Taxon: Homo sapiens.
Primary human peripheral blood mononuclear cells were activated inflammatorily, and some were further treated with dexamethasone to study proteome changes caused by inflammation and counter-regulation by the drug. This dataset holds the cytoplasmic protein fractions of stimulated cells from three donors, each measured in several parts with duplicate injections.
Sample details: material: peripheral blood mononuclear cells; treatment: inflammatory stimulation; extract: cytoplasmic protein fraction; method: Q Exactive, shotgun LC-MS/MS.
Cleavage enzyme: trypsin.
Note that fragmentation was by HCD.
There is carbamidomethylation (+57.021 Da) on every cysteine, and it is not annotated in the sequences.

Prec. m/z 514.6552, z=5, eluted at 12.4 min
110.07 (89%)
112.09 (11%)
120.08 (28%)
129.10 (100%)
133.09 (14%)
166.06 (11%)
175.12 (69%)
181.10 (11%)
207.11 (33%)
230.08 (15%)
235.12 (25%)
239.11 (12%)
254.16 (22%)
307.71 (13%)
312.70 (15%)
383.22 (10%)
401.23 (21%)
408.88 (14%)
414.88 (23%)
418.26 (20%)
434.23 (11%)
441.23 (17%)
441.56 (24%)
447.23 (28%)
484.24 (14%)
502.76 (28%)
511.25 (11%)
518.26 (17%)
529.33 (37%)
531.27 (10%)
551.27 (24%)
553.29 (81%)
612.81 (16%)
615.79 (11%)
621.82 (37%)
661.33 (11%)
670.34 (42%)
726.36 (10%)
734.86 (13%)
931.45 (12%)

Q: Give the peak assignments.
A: 110.07 -> imm(H), 112.09 -> imm(R-17), 120.08 -> imm(F), 175.12 -> y1, 230.08 -> int. DN, 235.12 -> int. PH, 239.11 -> int. HT, 254.16 -> b2, 312.70 -> b5-18^2, 383.22 -> b3-18, 401.23 -> b3, 414.88 -> y10^3, 447.23 -> y11^3, 502.76 -> y8^2, 511.25 -> precursor-17^5, 518.26 -> y4, 529.33 -> b4, 551.27 -> b9^2, 553.29 -> y9^2, 612.81 -> y10-18^2, 615.79 -> b10^2, 621.82 -> y10^2, 661.33 -> y11-18^2, 670.34 -> y11^2, 734.86 -> y12^2

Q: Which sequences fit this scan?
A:
#1 RPFKIDNDDEPHTSKRDEVDR (confident, 99%)

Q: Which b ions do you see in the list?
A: b2, b3, b4, b9 and b10.

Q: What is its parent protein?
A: Inositol hexakisphosphate and diphosphoinositol-pentakisphosphate kinase 2 (PPIP5K2, O43314), residues 923 to 943.